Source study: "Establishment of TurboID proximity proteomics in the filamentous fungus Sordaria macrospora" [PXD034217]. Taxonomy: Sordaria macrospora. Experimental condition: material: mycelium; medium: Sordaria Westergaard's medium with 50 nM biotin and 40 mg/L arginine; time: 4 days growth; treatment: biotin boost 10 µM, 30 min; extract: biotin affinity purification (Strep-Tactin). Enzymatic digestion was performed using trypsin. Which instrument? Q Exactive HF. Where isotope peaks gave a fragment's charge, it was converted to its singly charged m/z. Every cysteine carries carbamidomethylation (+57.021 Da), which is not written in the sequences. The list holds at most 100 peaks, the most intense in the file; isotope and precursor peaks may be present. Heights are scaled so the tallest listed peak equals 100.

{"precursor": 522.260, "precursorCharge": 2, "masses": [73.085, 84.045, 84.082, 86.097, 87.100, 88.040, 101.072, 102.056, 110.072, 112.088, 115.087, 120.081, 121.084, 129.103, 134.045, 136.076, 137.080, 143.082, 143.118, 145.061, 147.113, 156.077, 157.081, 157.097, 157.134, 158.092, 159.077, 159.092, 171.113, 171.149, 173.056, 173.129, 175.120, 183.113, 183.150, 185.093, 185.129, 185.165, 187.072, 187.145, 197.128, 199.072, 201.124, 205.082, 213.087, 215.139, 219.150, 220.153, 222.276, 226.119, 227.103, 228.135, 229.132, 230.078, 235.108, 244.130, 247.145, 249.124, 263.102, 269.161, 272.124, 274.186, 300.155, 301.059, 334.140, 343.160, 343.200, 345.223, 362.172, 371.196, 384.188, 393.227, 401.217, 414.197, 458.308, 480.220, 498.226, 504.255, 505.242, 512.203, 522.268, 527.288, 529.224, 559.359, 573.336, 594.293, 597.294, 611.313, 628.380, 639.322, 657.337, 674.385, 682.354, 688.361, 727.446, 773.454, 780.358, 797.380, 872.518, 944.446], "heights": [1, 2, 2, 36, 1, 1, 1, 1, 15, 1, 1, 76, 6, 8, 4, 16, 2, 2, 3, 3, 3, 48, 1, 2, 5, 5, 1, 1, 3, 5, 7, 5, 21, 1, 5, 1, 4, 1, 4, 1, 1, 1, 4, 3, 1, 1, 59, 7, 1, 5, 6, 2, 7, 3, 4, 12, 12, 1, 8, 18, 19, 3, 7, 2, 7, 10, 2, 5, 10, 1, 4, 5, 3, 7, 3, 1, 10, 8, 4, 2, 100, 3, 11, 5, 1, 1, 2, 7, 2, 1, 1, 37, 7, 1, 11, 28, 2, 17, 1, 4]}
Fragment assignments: y1+ +H (156.08), y2+ +I (269.16), y3+ +D (384.19), y4+ +N (498.23), y5+ +L (611.31), y6+ +A (682.35), y7+ +D (797.38), y8+ +F (944.45), b2+ +VF (247.15), b3+ +D (362.17), y4-H2O+ (480.22), y5-NH3+ (594.29), y7-NH3+ (780.36), b2-H2O+ (229.13), a2+ (219.15), int. AL-CO (157.13), int. DA-CO (159.08), int. AL (185.13), int. DA (187.07), int. LN (228.14), int. ND (230.08), int. FD-CO (235.11), int. FD (263.10), int. DAL (300.16), int. FDA (334.14), int. LND (343.16), int. DALN (414.20), imm L/I (86.10), imm D (88.04), imm H (110.07), imm F (120.08), imm L/I isotope (87.10), imm F isotope (121.08), y1+ isotope (157.08), a2+ isotope (220.15)
Rank 1: VFDALNDIH (0.99)
Modifications: none
Formula: C47H70N12O15
Calculated mass: 1042.5084 Da
Explained intensity: 50%
Backbone bonds with an ion: 8 of 8
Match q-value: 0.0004
Organism: Sordaria macrospora